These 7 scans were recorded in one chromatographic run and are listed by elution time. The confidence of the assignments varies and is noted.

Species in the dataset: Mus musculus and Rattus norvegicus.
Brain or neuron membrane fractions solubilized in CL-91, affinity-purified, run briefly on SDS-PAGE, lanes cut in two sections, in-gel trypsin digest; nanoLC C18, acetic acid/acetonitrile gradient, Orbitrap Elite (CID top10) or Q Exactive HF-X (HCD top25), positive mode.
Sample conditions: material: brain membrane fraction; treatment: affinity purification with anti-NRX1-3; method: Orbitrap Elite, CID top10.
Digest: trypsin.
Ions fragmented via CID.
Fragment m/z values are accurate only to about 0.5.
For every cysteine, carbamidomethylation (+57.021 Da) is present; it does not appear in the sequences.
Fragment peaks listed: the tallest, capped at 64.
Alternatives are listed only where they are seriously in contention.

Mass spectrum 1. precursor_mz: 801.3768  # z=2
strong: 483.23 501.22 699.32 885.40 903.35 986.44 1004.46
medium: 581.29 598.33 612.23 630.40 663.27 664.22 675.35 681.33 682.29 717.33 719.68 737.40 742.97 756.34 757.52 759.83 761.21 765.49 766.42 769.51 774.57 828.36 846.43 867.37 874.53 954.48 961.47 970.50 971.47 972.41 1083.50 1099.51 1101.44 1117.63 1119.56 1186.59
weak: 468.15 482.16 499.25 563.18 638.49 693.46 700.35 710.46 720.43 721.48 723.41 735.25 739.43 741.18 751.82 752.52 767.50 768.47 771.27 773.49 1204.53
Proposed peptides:
#1 VD[-18.0106]NSSLTGESEPQTR (prob. 35%)
#2 VDNSS[-18.0106]LTGESEPQTR (prob. 30%)
#3 VDNS[-18.0106]SLTGESEPQTR (prob. 25%)
Peaks accounted for for the leading candidate:
- 885.40: b9+
- 501.22: y4+
- 903.35: y8+
- 699.32: b7+
- 1004.46: y9+
- 483.23: y4-H2O+
- 717.33: y6+
- 1101.44: b11+
- 1099.51: y10-H2O+
- 1083.50: b11-H2O+
- 972.41: b10+
- 681.33: b7-H2O+
- 828.36: y7-H2O+
- 867.37: b9-H2O+
- 1186.59: y11-H2O+
- 581.29: b6-NH3+
- 846.43: y7+
- 630.40: y5+
- 1117.63: y10+
- 756.34: b8+
- 598.33: b6+
- 954.48: b10-H2O+
- 468.15: b5-NH3+
- 751.82: y14++
- 1204.53: y11+

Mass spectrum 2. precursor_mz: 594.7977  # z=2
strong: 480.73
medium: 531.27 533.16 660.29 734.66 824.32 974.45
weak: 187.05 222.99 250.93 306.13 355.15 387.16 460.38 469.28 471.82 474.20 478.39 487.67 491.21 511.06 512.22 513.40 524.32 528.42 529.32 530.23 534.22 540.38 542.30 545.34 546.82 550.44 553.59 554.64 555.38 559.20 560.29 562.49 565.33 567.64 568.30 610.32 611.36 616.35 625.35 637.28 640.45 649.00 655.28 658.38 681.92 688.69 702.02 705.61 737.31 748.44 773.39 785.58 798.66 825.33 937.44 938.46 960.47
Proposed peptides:
#1 TISNLEGSPS[+27.9949]R (prob. 30%)
#2 TISNLEGS[+27.9949]PSR (prob. 5%)
Peaks accounted for for the leading candidate:
- 974.45: y9+
- 531.27: y5+
- 660.29: y6+
- 529.32: b5+
- 512.22: b5-NH3+
- 474.20: y4+
- 387.16: y3+
- 773.39: y7+
- 640.45: b6-H2O+
- 658.38: b6+

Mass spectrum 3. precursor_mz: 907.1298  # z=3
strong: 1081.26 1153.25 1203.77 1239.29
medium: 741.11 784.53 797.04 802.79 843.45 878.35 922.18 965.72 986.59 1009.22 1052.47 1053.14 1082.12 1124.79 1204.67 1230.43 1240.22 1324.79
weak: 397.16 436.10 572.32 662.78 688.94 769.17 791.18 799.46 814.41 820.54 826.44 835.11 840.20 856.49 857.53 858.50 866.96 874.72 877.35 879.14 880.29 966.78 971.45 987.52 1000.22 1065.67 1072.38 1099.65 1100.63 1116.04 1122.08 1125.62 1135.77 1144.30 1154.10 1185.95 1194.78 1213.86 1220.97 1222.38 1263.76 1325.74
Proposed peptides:
#1 QLATGSGSSSSSTSRPQLSPTEINAVR at M+1 (prob. 99%)
Matched intensity: 71%
Peaks accounted for:
- 1239.29: y25++
- 1203.77: y24++
- 1153.25: y23++
- 1081.26: y21++
- 1009.22: y19++
- 965.72: y18++
- 1124.79: y22++
- 922.18: y17++
- 802.79: y24+++ or y7+
- 1052.47: y20++
- 878.35: y16++
- 1324.79: y12+
- 741.11: y13++
- 986.59: y9+
- 1230.43: y25-H2O++
- 784.53: y14++ or y7-H2O+
- 1144.30: y23-H2O++
- 866.96: b18++
- 835.11: y15++
- 1325.74: y12+ M+1
- 572.32: y5+
- 987.52: y9+ M+1
- 397.16: b4-NH3+
- 1099.65: y10+

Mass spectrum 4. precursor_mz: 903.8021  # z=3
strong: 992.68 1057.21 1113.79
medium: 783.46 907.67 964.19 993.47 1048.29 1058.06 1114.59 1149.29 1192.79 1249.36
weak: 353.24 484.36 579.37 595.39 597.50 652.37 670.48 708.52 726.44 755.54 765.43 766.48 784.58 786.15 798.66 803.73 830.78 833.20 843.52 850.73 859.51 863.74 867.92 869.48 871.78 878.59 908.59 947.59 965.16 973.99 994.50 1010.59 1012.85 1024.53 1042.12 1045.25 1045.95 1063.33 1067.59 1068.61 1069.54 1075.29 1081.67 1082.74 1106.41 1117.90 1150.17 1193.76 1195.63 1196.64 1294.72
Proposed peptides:
#1 VLLSAIEGIPGSDYVNANYID[-18.0106]GYRK (prob. 65%)
#2 VLLSAIEGIPGSD[-18.0106]YVNANYIDGYRK (prob. 5%)
#3 VLLSAIEGIPGS[-18.0106]DYVNANYIDGYRK (prob. 5%)
Peaks accounted for for the leading candidate:
- 992.68: y18++
- 1057.21: y19++
- 1113.79: y20++
- 1192.79: y22++
- 964.19: y17++
- 907.67: y16++ or b18++
- 1249.36: y23++
- 1149.29: y21++
- 1048.29: y19-H2O++
- 783.46: b8+
- 765.43: b8-H2O+
- 1195.63: y10+
- 1081.67: y9+
- 1196.64: y10+ M+1
- 726.44: b7+
- 484.36: b5+
- 1294.72: y11+
- 1010.59: y8+
- 597.50: b6+
- 579.37: b6-H2O+
- 766.48: b8-H2O+ M+1
- 784.58: b8+ M+1

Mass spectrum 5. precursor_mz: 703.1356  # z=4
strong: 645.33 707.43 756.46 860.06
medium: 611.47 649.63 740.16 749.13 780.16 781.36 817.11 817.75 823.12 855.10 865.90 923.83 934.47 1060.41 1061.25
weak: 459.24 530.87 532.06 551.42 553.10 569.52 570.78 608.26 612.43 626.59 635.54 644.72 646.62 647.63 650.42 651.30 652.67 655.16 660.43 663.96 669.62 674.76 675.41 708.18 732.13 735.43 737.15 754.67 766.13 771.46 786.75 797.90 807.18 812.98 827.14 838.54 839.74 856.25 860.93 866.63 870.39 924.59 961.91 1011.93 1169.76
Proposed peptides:
#1 TLQEAFPAEIHVALIIKPDNFWQK at M+1 (prob. 98%)
Matched intensity: 45%
Peaks accounted for:
- 707.43: y18+++
- 645.33: y10++ or y16-H2O+++
- 756.46: y19+++
- 1060.41: y18++
- 823.12: y21+++
- 865.90: y22+++ or b16-NH3++
- 780.16: y20+++
- 855.10: y14++
- 934.47: y7+
- 817.75: b15++
- 737.15: y12++
- 786.75: y13++

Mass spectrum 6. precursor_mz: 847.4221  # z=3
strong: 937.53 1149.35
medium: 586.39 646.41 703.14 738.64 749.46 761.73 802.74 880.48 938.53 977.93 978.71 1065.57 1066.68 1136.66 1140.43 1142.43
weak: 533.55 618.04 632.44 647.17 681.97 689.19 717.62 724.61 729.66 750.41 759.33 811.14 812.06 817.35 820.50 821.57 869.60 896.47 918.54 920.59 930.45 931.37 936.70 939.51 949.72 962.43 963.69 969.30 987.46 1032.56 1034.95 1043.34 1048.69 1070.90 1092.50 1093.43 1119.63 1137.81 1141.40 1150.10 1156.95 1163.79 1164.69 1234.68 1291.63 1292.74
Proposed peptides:
#1 NLDLKGDLYMAGLAQGMYS[+27.9949]NLPK (prob. 85%)
Matched intensity: 66%
Peaks accounted for:
- 1149.35: b21++
- 937.53: y8+
- 738.64: b14++
- 1065.57: y9+
- 646.41: b12++
- 1136.66: y10+
- 749.46: y6+
- 703.14: b13++
- 938.53: y8+ M+1
- 880.48: y7+
- 802.74: b15++
- 1066.68: y9+ M+1
- 977.93: b18++
- 586.39: y5+
- 1291.63: b12+
- 1092.50: b20++
- 1032.56: b9+
- 1234.68: b11+
- 729.66: b14-H2O++
- 1163.79: b10+
- 1137.81: y10+ M+1
- 750.41: y6+ M+1
- 1292.74: b12+ M+1
- 869.60: b8+
- 896.47: b17++
- 618.04: b11++
- 1164.69: b10+ M+1

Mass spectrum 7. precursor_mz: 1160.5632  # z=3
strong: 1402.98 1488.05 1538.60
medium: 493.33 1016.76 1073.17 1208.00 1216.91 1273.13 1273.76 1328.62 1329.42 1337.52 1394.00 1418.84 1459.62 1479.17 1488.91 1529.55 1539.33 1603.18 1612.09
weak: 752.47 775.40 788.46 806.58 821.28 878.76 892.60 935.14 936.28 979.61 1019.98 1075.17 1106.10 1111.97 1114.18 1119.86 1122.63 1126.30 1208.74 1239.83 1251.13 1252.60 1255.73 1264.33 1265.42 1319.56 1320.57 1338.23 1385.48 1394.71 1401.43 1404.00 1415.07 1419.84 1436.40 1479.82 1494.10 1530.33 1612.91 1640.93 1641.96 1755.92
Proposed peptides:
#1 AGQFTGLMQLTWLYLDHN[+0.9840]HICSVQGDAFQK (prob. 75%)
#2 AGQFTGLMQ[+0.9840]LTWLYLDHNHICSVQGDAFQK (prob. 5%)
#3 AGQFTGLMQLTWLYLDHNHICSVQGDAFQK at M+1 (prob. 5%)
Peaks accounted for for the leading candidate:
- 1402.98: y23++
- 1488.05: y25++
- 1538.60: y26++
- 1216.91: y20++
- 1337.52: y22++
- 1328.62: y22-H2O++
- 1612.09: y27++
- 1273.76: y21++
- 1459.62: y24++
- 1016.76: y17++
- 1529.55: b27++ or y26-H2O++
- 1479.17: y25-H2O++
- 1603.18: b28++ or y27-H2O++
- 493.33: y4+
- 1208.00: y20-H2O++
- 821.28: y14++
- 1494.10: b26++
- 1252.60: y11+
- 1251.13: b21++
- 775.40: y7-H2O+
- 806.58: b8+
- 878.76: y15++
- 788.46: b8-H2O+
- 892.60: y8+